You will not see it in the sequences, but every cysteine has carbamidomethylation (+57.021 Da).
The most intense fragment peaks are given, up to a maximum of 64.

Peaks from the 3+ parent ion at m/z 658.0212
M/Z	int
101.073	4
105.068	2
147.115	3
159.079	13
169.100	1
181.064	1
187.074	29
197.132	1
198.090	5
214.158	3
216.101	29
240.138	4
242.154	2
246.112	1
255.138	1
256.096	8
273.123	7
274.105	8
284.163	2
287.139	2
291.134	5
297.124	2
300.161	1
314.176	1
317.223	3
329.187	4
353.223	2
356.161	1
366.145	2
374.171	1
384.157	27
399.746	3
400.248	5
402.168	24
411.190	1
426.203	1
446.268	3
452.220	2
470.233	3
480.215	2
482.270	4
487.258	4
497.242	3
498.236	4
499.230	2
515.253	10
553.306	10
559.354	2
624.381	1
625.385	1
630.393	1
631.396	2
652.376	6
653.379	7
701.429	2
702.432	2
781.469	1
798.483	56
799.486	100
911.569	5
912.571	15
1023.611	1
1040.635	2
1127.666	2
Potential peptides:
1) M(ox)AQAGGKDASQIPAALEAVK (0.90)
PTMs: oxidation on M1
Elemental formula: C83H142N24O29S
Matched intensity: 18%
Bonds covered: 8 of 19
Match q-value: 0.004
Protein's organism: Brochothrix thermosphacta
Neutral mass: 1971.042 Da
Termini: one end was not made by the enzyme
Order taken from the database: M1-Q11, A18-V19
Annotation: 101.073 (Q immonium); 147.115 (y1); 317.223 (y3); 399.746 (y8++); 446.268 (y4); 559.354 (y5); 630.393 (y6); 701.429 (y7); 798.483 (y8); 911.569 (y9)

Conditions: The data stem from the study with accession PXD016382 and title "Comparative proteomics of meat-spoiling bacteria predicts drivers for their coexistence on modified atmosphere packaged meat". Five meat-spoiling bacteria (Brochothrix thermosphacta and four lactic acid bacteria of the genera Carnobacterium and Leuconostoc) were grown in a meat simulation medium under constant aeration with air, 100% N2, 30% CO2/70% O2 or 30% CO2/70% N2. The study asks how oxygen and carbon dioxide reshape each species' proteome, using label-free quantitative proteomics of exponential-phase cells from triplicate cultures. Protein digestion was performed with trypsin. Setup: Q Exactive HF-X, HCD.